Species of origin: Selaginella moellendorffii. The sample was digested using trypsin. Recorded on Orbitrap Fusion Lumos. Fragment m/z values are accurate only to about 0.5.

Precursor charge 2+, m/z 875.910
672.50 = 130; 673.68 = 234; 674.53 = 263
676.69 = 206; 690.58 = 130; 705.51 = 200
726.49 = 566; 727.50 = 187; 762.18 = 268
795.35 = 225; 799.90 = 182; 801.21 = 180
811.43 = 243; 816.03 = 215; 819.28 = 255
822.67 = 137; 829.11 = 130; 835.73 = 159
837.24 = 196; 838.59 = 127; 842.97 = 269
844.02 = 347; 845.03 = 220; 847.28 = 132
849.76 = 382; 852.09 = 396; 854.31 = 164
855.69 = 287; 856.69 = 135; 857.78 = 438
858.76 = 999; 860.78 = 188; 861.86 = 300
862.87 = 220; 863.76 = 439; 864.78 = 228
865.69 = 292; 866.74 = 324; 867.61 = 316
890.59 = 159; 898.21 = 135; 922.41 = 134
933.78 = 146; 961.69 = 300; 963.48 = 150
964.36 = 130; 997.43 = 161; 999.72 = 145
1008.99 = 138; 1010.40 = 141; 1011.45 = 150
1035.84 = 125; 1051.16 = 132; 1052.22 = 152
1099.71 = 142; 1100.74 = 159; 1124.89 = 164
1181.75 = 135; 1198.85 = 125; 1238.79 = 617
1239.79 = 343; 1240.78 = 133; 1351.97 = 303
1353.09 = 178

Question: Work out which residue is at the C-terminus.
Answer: Arginine [R].

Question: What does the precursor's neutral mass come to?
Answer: The value is 1749.805 Da, the product of (m/z − 1.00728) and 2.

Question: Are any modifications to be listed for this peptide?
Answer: Nope.

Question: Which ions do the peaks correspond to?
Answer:
* 690.58 = y6
* 890.59 = y8 +AE
* 961.69 = y9 +A
* 1124.89 = y10 +Y
* 1181.75 = y11 +G
* 1238.79 = y12 +G
* 1351.97 = y13 +I
* 676.69 = y13^2
* 672.50 = y6-H2O
* 866.74 = prec-H2O^2
* 1239.79 = y12 isotope
* 1353.09 = y13 isotope

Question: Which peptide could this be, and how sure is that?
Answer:
  DNAVIGGYAAEYSGHAR (near certain, 99%)

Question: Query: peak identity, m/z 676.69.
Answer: m/z 676.69 represents y13^2, namely the last 13 residues (IGGYAAEYSGHAR), charge 2+.

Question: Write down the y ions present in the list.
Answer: y6, y8, y9, y10, y11, y12 and y13.

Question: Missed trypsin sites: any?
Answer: Zero.